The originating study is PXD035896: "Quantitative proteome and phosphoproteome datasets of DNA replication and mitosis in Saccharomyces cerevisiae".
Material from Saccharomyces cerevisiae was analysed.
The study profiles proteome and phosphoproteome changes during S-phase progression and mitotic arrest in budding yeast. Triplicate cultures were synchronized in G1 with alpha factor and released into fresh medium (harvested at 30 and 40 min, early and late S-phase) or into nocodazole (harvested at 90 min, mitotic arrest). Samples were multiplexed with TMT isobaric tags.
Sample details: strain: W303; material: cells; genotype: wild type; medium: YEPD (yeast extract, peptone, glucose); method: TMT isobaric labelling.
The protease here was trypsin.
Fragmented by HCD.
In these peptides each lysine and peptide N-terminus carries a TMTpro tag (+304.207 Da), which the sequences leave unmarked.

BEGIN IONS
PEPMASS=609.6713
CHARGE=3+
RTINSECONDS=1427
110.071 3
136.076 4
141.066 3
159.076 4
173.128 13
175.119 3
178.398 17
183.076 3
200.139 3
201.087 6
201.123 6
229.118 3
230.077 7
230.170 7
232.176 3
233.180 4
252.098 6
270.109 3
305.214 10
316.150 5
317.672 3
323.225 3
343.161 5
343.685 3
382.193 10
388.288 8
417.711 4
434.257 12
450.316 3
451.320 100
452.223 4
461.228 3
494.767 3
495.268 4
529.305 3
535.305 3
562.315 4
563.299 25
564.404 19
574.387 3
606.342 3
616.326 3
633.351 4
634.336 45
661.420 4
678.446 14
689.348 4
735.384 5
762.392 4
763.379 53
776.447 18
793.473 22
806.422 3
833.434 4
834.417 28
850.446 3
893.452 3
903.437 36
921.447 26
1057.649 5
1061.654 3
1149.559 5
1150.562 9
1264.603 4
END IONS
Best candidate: EQ(deam)AEASIDNLK, probability 98%
Chemical formula: C66[13C]14H133N15[15N]4O28; Calculated monoisotopic mass: 1825.9919 Da; Precursor mass error: +0.1 ppm; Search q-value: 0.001; Neutral mass: 1825.992 Da; Order not fixed by the main ion series: none
Identified fragments: 141.066 is internal-AS-H2O, 159.076 is internal-AS, 173.128 is internal-SI-CO, 201.087 is internal-Q(deam)A, 201.123 is internal-SI, 229.118 is internal-ID, 230.077 is internal-DN, 305.214 is tag ion, 316.150 is internal-SID, 343.161 is internal-IDN, 434.257 is b1, 451.320 is y1, 535.305 is a2, 563.299 is b2, 564.404 is y2, 606.342 is a3, 616.326 is b3-H2O, 634.336 is b3, 661.420 is y3-NH3, 678.446 is y3, 735.384 is a4, 763.379 is b4, 776.447 is y4-NH3, 793.473 is y4, 806.422 is a5, 834.417 is b5, 893.452 is a6, 903.437 is b6-H2O, 921.447 is b6, 1149.559 is b8